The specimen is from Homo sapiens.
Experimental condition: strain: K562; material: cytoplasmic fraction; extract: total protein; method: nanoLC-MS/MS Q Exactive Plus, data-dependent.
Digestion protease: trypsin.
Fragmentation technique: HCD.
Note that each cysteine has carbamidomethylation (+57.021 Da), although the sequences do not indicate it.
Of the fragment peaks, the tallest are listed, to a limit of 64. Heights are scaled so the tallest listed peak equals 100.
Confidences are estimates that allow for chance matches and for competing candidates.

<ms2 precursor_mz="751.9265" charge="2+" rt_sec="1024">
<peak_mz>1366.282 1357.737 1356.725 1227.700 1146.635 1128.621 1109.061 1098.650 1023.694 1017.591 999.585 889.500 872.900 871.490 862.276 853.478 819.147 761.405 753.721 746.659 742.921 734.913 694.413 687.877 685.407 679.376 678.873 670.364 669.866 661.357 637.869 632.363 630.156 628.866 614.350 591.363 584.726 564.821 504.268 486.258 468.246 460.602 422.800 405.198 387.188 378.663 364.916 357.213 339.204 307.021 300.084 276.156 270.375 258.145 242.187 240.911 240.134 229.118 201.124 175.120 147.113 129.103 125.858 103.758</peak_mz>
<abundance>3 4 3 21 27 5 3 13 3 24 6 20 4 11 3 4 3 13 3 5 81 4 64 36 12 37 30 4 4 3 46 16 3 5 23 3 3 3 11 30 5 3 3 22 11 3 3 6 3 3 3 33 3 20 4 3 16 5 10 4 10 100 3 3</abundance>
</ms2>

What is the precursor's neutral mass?
The calculation (m/z − 1.00728) × 2 returns 1501.838 Da.

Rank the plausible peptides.
DLKEKKEKVEEK (almost certain)

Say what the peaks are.
147.113: y(1)
276.156: y(2)
405.198: y(3)
504.268: y(4)
632.363: y(5)
761.405: y(6)
889.500: y(7)
1017.591: y(8)
1146.635: y(9)
637.869: y(10)^2
694.413: y(11)^2
229.118: b(2)
357.213: b(3)
486.258: b(4)
614.350: b(5)
871.490: b(7)
999.585: b(8)
1098.650: b(9)
1227.700: b(10)
678.873: b(11)^2
129.103: y(1)-H2O
258.145: y(2)-H2O
387.188: y(3)-H2O
1128.621: y(9)-H2O
564.821: y(9)-H2O^2
628.866: y(10)-H2O^2
685.407: y(11)-H2O^2
339.204: b(3)-H2O
468.246: b(4)-H2O
853.478: b(7)-H2O
669.866: b(11)-H2O^2
670.364: b(11)-NH3^2
201.124: a(2)
742.921: precursor-H2O^2
242.187: internal LK
679.376: b(11)^2 13C

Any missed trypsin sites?
Total missed: 4 (after K3, K5, K6 and K8).

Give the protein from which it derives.
Parathymosin (PTMS, P20962), residues 16 to 27.